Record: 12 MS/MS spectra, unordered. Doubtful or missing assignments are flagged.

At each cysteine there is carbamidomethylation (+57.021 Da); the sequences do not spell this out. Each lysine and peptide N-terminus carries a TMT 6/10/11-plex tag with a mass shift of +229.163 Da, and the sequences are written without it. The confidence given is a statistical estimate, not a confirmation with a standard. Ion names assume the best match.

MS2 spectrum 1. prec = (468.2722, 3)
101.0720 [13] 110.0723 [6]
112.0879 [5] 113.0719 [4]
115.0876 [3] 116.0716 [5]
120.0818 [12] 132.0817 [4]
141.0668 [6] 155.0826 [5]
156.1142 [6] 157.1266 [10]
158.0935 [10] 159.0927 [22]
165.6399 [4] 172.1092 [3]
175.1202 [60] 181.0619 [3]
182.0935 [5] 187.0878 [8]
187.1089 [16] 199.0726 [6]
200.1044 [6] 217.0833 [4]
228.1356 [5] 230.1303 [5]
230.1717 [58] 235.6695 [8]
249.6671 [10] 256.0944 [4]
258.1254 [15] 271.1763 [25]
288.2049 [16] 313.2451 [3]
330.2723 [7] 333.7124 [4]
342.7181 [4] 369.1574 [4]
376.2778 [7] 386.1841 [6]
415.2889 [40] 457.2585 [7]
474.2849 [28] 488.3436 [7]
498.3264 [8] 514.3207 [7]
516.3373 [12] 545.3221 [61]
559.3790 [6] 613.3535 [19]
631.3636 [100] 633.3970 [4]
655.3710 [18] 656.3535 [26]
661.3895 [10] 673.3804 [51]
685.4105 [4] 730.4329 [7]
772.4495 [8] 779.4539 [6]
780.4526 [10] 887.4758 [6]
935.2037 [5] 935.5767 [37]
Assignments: no ion series assigned
Sequence: unidentified

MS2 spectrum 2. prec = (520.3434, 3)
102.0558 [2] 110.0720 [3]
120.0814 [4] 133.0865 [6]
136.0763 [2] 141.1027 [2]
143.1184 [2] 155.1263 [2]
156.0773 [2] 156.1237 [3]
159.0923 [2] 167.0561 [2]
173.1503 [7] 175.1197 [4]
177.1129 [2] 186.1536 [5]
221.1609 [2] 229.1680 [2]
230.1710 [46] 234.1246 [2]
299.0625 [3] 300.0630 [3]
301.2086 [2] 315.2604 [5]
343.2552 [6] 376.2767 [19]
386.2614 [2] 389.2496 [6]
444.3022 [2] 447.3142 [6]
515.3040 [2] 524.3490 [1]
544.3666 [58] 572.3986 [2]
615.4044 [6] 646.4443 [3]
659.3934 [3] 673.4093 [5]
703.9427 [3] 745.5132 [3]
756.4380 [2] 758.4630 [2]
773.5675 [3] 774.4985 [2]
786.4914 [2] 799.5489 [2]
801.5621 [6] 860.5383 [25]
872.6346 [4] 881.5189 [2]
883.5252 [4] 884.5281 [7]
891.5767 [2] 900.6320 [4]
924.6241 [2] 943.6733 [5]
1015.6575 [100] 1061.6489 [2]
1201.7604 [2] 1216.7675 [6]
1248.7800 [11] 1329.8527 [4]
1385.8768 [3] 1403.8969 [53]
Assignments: no ion series assigned
Sequence: not identified

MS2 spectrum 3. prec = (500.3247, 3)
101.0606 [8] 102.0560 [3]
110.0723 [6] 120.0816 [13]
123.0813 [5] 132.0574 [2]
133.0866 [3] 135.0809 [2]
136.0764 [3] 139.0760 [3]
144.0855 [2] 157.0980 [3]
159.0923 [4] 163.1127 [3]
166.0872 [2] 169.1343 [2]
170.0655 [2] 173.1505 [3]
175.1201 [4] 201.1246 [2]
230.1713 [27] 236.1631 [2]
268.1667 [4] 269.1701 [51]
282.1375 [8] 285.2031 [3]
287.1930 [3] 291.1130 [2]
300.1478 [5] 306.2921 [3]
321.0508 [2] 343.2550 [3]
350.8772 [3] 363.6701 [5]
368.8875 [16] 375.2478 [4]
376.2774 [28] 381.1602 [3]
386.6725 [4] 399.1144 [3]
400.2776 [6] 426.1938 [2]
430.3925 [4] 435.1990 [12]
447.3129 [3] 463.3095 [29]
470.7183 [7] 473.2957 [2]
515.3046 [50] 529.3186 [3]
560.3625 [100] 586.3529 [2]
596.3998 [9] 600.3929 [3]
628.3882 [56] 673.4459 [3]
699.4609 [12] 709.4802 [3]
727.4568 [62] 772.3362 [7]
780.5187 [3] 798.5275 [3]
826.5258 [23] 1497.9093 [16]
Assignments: no ion series assigned
Sequence: no peptide assigned

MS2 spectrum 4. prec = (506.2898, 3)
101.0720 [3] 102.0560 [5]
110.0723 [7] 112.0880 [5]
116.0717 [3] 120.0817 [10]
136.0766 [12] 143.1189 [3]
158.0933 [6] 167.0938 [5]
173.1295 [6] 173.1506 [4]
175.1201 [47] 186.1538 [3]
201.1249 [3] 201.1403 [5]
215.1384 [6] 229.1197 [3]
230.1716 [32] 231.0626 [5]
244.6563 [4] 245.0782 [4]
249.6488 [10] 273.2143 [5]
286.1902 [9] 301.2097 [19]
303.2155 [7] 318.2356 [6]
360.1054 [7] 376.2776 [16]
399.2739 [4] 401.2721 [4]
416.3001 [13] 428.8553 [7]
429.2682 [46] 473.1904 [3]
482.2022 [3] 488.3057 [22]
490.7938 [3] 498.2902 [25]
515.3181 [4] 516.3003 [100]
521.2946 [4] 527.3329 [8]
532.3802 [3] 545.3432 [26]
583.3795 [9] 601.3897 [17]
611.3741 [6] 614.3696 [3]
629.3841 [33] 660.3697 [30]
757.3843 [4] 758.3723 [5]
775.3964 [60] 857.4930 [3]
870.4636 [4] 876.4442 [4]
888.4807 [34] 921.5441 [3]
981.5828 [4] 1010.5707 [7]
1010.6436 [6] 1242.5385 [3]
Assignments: no ion series assigned
Sequence: unidentified

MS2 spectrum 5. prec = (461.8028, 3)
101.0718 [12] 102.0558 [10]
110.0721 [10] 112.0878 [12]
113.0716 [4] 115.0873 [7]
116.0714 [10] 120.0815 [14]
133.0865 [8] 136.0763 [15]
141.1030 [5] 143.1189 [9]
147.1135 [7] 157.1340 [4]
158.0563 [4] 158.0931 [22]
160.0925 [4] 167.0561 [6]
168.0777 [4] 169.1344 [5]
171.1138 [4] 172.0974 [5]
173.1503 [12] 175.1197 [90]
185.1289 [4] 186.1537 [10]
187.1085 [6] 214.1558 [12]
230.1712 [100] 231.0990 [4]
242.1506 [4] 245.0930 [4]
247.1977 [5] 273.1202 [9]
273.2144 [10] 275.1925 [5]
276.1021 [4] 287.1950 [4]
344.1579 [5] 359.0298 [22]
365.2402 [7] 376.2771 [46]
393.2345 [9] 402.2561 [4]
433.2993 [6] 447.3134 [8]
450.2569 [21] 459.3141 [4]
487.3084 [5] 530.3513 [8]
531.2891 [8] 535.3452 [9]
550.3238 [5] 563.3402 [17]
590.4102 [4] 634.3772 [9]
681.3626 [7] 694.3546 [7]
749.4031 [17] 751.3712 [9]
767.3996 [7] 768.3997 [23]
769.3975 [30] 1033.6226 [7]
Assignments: no ion series assigned
Sequence: unassigned

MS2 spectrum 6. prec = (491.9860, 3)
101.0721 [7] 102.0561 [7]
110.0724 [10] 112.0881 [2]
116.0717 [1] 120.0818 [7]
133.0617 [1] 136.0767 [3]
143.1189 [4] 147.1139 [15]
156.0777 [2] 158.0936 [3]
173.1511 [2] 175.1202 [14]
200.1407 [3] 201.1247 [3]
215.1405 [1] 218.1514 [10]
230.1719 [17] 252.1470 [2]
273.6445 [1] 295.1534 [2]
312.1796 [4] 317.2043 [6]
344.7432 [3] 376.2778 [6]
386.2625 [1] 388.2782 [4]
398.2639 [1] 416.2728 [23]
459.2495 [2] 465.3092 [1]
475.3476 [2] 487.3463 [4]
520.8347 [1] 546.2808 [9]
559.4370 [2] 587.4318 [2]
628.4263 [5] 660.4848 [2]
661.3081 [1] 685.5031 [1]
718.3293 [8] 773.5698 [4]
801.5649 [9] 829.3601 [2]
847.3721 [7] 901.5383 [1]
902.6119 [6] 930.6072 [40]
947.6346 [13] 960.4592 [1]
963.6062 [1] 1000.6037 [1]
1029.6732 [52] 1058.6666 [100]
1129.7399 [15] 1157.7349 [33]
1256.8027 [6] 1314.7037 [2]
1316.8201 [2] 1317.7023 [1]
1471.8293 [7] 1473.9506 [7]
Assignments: no ion series assigned
Sequence: no reliable match

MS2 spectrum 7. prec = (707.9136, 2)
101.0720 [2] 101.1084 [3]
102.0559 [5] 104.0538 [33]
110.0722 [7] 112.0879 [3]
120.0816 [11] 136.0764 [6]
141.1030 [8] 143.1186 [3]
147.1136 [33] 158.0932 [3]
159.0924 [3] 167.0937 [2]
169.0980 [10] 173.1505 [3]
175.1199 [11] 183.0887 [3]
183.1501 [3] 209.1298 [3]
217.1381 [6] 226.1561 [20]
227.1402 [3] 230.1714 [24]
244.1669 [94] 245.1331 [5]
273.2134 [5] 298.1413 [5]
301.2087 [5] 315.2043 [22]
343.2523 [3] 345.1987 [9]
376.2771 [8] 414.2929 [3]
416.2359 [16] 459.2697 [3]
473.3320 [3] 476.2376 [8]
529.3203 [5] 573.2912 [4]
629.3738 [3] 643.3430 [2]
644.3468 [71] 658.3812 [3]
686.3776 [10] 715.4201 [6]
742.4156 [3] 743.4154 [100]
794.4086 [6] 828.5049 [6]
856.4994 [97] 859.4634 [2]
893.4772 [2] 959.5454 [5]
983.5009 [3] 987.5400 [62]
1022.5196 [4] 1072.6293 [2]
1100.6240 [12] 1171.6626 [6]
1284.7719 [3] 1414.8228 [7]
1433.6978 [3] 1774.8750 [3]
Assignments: no ion series assigned
Sequence: no confident match

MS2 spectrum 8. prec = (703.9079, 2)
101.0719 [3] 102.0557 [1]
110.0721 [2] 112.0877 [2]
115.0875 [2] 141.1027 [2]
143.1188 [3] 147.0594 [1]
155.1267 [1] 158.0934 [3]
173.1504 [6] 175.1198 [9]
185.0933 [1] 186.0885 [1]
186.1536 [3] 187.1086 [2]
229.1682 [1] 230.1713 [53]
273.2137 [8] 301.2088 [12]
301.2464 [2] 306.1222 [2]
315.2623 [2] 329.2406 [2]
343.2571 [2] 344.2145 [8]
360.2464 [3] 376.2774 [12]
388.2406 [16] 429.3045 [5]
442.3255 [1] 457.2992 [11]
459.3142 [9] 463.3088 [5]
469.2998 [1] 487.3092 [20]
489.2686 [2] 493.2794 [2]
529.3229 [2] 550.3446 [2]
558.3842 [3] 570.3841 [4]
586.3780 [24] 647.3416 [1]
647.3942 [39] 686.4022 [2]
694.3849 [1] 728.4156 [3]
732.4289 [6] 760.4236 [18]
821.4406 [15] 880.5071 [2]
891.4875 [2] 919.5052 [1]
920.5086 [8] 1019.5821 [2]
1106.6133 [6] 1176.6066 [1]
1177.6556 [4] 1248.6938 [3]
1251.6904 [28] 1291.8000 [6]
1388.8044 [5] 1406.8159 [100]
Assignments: no ion series assigned
Sequence: no reliable match

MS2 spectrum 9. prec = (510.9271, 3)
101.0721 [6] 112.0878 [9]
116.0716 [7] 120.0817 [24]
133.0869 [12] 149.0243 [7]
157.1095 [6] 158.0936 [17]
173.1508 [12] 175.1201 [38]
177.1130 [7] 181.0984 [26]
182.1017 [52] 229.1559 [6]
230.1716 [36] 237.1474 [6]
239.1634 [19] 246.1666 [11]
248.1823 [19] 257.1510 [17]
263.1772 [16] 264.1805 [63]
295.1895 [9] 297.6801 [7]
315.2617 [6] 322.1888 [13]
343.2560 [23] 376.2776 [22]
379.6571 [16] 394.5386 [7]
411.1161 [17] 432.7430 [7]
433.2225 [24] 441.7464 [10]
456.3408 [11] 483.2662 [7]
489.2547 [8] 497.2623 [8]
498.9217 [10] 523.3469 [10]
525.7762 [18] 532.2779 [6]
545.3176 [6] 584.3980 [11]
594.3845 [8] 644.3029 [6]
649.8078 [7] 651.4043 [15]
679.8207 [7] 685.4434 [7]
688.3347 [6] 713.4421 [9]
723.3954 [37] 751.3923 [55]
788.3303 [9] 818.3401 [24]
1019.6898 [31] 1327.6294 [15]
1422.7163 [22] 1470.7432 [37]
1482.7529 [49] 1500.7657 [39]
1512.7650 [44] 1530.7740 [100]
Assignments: no ion series assigned
Sequence: none found

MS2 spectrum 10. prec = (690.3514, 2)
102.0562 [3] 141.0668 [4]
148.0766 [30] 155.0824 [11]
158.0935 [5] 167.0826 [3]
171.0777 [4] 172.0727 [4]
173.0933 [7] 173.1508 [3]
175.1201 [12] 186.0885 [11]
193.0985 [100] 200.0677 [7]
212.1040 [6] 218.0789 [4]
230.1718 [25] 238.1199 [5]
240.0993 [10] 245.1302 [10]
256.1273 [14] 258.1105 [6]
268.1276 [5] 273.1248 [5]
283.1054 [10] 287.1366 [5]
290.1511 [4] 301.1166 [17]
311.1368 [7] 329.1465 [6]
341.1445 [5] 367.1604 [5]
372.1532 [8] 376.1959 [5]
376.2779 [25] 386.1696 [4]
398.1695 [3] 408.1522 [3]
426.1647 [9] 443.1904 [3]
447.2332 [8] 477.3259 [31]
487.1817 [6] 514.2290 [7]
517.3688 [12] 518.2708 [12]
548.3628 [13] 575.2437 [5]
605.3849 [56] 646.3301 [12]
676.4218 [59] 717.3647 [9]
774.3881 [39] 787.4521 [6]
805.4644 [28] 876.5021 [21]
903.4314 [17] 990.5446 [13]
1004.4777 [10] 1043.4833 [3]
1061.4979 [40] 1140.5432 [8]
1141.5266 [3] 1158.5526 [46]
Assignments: no ion series assigned
Sequence: unassigned

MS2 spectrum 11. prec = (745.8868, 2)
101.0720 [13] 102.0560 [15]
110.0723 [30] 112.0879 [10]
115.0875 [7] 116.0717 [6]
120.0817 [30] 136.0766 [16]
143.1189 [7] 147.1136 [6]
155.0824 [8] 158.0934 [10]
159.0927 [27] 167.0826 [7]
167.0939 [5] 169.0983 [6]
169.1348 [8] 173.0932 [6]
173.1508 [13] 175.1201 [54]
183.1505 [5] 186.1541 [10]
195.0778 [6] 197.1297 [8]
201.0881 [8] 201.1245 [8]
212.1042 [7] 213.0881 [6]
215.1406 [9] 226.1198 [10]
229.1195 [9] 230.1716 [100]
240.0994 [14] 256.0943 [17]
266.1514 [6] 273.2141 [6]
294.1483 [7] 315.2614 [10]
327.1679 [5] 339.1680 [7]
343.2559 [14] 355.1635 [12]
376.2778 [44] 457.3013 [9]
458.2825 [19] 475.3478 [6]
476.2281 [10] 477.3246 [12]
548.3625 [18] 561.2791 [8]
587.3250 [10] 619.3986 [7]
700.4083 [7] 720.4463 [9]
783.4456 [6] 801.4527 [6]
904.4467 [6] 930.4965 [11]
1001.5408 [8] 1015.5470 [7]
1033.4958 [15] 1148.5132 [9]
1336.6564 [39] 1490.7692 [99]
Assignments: 102.0560 -> Imm-E | 112.0879 -> Imm-R-NH3 | 158.0934 -> y1-NH3 | 159.0927 -> Imm-W | 175.1201 -> y1 | 230.1716 -> cleaved tag | 315.2614 -> a1 | 343.2559 -> b1 | 458.2825 -> b2 | 476.2281 -> y3 | 1015.5470 -> b7 | 1033.4958 -> y8 | 1148.5132 -> y9 | 1490.7692 -> parent
Sequence: LDSIELDWDR (low, 55%)

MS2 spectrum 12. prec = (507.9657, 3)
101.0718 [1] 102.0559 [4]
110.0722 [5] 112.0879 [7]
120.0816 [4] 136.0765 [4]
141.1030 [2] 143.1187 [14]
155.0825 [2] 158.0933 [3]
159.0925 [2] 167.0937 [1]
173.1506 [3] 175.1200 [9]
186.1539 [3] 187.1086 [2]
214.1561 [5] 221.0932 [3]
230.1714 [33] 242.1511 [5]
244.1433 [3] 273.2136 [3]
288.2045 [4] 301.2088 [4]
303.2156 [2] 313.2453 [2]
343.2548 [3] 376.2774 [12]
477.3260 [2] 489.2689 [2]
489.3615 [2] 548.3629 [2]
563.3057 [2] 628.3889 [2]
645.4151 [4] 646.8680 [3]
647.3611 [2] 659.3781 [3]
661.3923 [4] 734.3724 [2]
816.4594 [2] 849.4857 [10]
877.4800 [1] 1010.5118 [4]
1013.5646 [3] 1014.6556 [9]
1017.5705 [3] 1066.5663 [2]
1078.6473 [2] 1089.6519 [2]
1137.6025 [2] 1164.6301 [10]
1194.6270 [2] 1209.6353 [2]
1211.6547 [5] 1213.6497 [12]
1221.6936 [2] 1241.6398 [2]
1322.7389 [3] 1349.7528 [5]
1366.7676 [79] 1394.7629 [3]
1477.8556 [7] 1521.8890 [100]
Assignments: no ion series assigned
Sequence: none found

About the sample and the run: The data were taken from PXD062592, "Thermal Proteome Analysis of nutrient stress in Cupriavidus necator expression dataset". Species: Cupriavidus necator H16. The study examines how Cupriavidus necator H16 responds to nitrogen limitation, which induces PHA bioplastic production. Cells were grown 48 h in minimal gluconate medium with full or limited ammonium. They were compared by expression proteomics and by TMT-labelled thermal proteome profiling of intact cells across a heat gradient. The protease here was trypsin. Data acquired on Q Exactive. The peak lists were processed by MaxQuant, which moves fragments of known charge to their 1+ m/z.